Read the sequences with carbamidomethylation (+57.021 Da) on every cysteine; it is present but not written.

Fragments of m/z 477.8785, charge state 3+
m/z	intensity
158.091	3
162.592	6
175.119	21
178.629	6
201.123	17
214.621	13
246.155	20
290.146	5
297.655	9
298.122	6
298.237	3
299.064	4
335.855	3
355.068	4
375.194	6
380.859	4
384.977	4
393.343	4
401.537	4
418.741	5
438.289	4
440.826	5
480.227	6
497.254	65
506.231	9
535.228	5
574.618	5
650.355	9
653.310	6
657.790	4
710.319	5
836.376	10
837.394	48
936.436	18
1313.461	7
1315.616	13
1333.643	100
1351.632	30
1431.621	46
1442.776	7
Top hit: RRDS(+79.97)PSFMEAR
ID confidence: confident, 99%
Other candidates: -
Chemical formula: C55H91N20O21PS
Calculated mass: 1430.6126 Da
Mass error: +0.7 ppm
Matched intensity: 47%
Stretches of unproven order: R1-D3, P5-S6
Peaks accounted for: {"497.25": "b4-H3PO4", "837.39": "y7", "1431.62": "precursor", "175.12": "y1", "246.16": "y2", "214.62": "b3²⁺", "506.23": "y4", "297.66": "b5-H3PO4²⁺", "653.31": "y5", "480.23": "b8-H3PO4²⁺", "298.12": "b4²⁺", "375.19": "y3", "158.09": "y1-NH3"}

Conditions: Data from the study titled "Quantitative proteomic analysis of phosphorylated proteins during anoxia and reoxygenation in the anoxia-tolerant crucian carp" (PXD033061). This one is from Carassius carassius. Experimental condition: material: brain; extract: phosphopeptides (TiO2 enrichment). Digestion enzyme: trypsin. Measured on Q Exactive.